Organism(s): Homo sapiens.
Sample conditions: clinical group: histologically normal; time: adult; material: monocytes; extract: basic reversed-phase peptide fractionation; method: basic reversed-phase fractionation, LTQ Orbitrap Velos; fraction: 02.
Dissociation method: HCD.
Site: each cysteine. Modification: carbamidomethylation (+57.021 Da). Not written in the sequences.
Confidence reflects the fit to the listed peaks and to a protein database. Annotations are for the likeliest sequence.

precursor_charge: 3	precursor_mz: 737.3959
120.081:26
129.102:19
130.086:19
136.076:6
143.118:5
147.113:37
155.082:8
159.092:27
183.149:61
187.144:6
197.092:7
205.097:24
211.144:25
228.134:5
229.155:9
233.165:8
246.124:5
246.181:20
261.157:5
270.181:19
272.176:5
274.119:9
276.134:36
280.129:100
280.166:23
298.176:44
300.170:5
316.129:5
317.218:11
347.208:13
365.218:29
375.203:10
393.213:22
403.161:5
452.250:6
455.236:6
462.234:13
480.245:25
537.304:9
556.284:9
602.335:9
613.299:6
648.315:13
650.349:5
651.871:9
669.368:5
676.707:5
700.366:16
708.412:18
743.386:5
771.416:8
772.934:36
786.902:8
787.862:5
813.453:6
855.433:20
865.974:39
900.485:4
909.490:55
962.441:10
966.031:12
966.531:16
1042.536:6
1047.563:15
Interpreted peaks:
147.113	y1 +K
246.181	y2 +V
317.218	y3 +A
537.304	y5 +GY
700.366	y6 +Y
813.453	y7 +I
1047.563	y9 +PH
602.335	y10(2+) +R
651.871	y11(2+) +V
708.412	y12(2+) +L
772.934	y13(2+) +E
865.974	y14(2+) +W
909.490	y15(2+) +S
966.031	y16(2+) +L
676.707	y17(3+) +P
280.129	b3 +[-17.0265]-QAP
393.213	b4 +L
480.245	b5 +S
129.102	y1-H2O
130.086	y1-NH3
229.155	y2-NH3
900.485	y15-H2O(2+)
375.203	b4-H2O
462.234	b5-H2O
648.315	b6-H2O
155.082	a2
365.218	a4
452.250	a5
183.149	PL-CO internal
211.144	PL internal
246.124	SW-CO internal
274.119	SW internal
280.166	PLS-H2O internal
298.176	PLS internal
316.129	WE internal
403.161	SWE internal
613.299	PLSWE internal
136.076	imm. Y
159.092	imm. W
966.531	y16(2+) 13C
Rank 1: [-17.0265]-QAPLSWELVRPHIYGYAVK (0.99)
Calculated monoisotopic mass: 2209.1684 Da
Protein match: Thiol S-methyltransferase TMT1A (TMT1A, Q9H8H3)
Measured neutral mass: 2209.166 Da
Residues the ladder does not order: Q1-A2, P11-H12, G15-Y16